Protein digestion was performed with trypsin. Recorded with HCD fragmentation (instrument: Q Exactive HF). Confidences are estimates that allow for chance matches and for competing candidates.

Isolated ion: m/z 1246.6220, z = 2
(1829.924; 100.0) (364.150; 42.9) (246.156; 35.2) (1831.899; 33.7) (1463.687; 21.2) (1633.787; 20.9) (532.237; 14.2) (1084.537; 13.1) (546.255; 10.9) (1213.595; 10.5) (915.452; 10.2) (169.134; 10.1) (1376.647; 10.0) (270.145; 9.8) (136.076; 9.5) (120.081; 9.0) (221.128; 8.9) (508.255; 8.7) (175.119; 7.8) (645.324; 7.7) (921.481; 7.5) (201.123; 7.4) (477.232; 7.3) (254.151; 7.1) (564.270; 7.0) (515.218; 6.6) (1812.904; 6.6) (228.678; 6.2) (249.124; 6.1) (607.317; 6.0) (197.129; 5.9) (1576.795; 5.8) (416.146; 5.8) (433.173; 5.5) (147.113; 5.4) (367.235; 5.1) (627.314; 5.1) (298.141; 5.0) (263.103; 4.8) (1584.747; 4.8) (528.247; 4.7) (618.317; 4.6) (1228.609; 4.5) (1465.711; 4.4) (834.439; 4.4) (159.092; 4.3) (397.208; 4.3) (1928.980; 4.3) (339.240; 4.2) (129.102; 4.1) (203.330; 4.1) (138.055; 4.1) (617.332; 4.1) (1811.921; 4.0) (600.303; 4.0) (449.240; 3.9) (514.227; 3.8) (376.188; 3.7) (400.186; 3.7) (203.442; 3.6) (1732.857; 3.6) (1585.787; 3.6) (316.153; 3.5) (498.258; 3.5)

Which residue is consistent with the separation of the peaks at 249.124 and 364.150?
Difference 115.026, in line with aspartate (D) (residue mass 115.027).

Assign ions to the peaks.
175.119,y1 +R
246.156,y2 +A
508.255,y4 +FD
607.317,y5 +V
834.439,y7 +NL
921.481,y8 +S
1084.537,y9 +Y
1213.595,y10 +E
1376.647,y11 +Y
1463.687,y12 +S
1576.795,y13 +L
1633.787,y14 +G
1732.857,y15 +V
1829.924,y16 +P
915.452,y16²⁺
1928.980,y17 +V
249.124,b2 +TF
364.150,b3 +D
477.232,b4 +L
564.270,b5 +S
1811.921,y16-H2O
1812.904,y16-NH3
546.255,b5-H2O
645.324,b6-H2O
221.128,a2
449.240,a4
169.134,internal VP-CO
197.129,internal VP
201.123,internal LS
254.151,internal PVG
263.103,internal FD
298.141,internal DLS-H2O
316.153,internal DLS
367.235,internal PVGL
376.188,internal FDL
617.332,internal PVGLSY
120.081,imm. F
136.076,imm. Y

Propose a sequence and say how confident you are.
TFDLSVPVGLSYEYSNLVFDAR, 99%

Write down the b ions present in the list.
b2, b3, b4 and b5.

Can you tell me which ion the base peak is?
The identity of the m/z 1829.924 peak is y16: the last 16 residues (PVGLSYEYSNLVFDAR), charge 1+.

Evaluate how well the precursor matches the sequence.
That is an error of +0.9 ppm, since the calculated m/z is 1246.6208.

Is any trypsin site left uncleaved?
Zero.